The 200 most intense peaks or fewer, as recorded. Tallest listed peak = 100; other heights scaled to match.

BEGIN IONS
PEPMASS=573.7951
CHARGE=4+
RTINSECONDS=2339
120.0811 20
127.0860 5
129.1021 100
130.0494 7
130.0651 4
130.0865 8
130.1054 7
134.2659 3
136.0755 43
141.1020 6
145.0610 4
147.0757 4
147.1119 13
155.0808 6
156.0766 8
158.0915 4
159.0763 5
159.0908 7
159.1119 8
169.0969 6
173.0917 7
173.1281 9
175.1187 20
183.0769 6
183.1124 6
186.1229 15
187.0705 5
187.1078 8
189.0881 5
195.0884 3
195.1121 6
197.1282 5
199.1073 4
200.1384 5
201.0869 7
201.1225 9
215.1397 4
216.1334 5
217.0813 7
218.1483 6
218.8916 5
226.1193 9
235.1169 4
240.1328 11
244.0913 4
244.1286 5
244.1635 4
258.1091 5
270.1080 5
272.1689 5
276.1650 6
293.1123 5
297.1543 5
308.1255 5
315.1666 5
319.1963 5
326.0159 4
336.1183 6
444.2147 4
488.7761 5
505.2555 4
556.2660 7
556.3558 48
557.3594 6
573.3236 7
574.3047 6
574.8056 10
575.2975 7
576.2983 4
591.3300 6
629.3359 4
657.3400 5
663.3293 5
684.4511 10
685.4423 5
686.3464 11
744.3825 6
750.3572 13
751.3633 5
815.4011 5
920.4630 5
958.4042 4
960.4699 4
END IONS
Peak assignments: y1 (147.1119), y2 (218.1483), y3 (319.1963), y5 (505.2555), y7 (663.3293), y8 (750.3572), y10 (920.4630), b2 (186.1229), b3 (315.1666), y1-H2O (129.1021), y1-NH3 (130.0865), y2-H2O (200.1384), y2-NH3 (201.1225), y5-H2O++ (244.1286), b2-NH3 (169.0969), b3-H2O (297.1543), y8 M+1 (751.3633)
Rank 1: GKEAATAAKEKASEAVSSAADTAK
P(correct): 90%
Theoretical neutral mass: 2291.1605 Da
Mass error: -4.0 ppm
Matched intensity: 31%

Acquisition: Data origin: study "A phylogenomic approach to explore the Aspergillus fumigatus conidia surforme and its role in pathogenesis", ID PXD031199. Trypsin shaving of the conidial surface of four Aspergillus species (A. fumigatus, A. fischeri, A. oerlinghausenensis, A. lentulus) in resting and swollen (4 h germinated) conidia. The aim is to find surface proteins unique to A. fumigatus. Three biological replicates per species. Recorded for this sample: material: conidial surface peptides (trypsin shaving); medium: potato dextrose agar. The digestion used trypsin. Measured on Q Exactive HF.